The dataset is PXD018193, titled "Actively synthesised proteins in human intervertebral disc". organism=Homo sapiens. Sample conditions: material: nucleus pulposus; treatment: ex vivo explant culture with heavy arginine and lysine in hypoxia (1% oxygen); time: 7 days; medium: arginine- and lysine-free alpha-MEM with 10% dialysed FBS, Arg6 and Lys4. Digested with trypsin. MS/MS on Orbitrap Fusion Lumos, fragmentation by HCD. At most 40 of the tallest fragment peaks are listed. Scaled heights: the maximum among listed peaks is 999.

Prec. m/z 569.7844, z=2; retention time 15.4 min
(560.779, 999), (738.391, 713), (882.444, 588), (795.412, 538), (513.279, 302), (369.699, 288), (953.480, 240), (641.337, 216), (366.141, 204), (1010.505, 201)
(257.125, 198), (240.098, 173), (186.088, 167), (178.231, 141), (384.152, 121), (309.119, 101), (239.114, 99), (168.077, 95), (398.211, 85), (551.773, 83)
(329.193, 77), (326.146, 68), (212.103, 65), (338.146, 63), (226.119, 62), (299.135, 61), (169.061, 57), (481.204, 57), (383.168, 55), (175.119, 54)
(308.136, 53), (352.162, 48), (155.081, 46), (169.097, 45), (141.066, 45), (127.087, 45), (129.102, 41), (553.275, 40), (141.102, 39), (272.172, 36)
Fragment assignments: 127.087 (GP-CO internal); 141.102 (PA-CO internal); 155.081 (GP internal); 168.077 (b2-H2O); 169.061 (b2-NH3); 169.097 (PA internal); 175.119 (y1); 186.088 (b2); 226.119 (GPA internal); 239.114 (b3-H2O); 240.098 (b3-NH3); 257.125 (b3); 272.172 (y2); 299.135 (GPSG internal); 326.146 (b4-H2O); 329.193 (y3); 369.699 (y8++); 383.168 (b5-H2O); 384.152 (b5-NH3); 398.211 (y9++); 481.204 (b6-NH3); 513.279 (y5); 553.275 (y6-NH3); 560.779 (precursor-H2O++); 641.337 (y7); 738.391 (y8); 795.412 (y9); 882.444 (y10); 953.480 (y11); 1010.505 (y12)
Potential peptides:
1) QGASGPAGPSGPR | 99%
Chemical formula: C46H75N17O17
Theoretical neutral mass: 1137.5527 Da
Mass error: +1.4 ppm
Explained intensity: 87%
Bonds covered: 10 of 12
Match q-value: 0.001
Neutral mass: 1137.554 Da
Termini: one end was not made by the enzyme
Residues the ladder does not order: A7-G8, P9-S10